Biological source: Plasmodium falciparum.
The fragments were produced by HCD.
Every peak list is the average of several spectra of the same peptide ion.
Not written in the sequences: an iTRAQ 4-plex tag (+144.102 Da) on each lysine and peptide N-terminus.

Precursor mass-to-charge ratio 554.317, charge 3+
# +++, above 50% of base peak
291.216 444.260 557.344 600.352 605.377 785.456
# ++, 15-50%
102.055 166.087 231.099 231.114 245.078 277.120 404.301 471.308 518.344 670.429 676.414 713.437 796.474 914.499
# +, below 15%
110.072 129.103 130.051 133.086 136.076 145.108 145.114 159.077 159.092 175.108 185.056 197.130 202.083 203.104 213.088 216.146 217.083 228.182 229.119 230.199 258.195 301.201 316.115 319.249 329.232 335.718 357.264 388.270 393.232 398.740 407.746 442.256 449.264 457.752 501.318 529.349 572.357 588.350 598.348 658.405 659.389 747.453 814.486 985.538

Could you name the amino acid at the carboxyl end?
Lysine [K].

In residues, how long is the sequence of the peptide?
It contains 13 residues.

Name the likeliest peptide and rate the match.
AIDLIDEAASNLK [0.99]

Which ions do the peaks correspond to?
  102.055 imm E
  145.108 intact tag
  159.077 internal-AS
  202.083 internal-SN
  216.146 b1
  217.083 internal-DE-CO
  229.119 internal-ID
  245.078 internal-DE
  291.216 y1
  316.115 internal-DEA
  329.232 b2
  404.301 y2
  444.260 b3
  501.318 y3-NH3
  518.344 y3
  529.349 a4
  557.344 b4
  588.350 y4-NH3
  605.377 y4
  658.405 y5-H2O
  659.389 y5-NH3
  670.429 b5
  676.414 y5
  747.453 y6
  785.456 b6
  914.499 b7
  985.538 b8

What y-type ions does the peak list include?
y1, y2, y3, y4, y5 and y6.

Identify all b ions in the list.
b1, b2, b3, b4, b5, b6, b7 and b8.

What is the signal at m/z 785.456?
Peak m/z 785.456 -> b6: the first 6 residues (AIDLID), charge 1+.